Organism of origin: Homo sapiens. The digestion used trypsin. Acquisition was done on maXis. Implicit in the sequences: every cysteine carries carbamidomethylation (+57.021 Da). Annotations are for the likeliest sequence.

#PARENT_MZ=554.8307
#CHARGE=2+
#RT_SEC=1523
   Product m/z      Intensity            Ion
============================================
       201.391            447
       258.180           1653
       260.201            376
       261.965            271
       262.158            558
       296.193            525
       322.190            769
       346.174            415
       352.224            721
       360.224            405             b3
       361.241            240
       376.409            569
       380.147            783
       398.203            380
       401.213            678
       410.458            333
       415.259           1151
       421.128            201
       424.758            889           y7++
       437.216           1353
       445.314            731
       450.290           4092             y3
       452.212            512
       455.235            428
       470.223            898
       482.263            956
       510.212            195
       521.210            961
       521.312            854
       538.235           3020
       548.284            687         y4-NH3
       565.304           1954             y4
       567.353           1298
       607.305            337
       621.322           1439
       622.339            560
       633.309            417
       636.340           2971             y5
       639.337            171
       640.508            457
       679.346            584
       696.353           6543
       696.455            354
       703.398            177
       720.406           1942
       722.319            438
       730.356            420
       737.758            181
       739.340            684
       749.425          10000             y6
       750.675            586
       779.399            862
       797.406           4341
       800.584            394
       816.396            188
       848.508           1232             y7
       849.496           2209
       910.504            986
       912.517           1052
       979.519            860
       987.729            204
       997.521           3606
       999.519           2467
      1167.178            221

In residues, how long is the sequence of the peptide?
Residue count: 9.

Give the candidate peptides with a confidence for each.
* FIVIADFRK - 0.95

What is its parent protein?
Ribose-5-phosphate isomerase (RPIA, P49247), residues 192 to 200.

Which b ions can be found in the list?
b3.

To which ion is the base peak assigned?
That peak, m/z 749.425, is y6: the last 6 residues (IADFRK), charge 1+.

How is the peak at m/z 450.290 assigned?
The ion y3 gives the peak at m/z 450.290; it corresponds to the last 3 residues (FRK), charge 1+.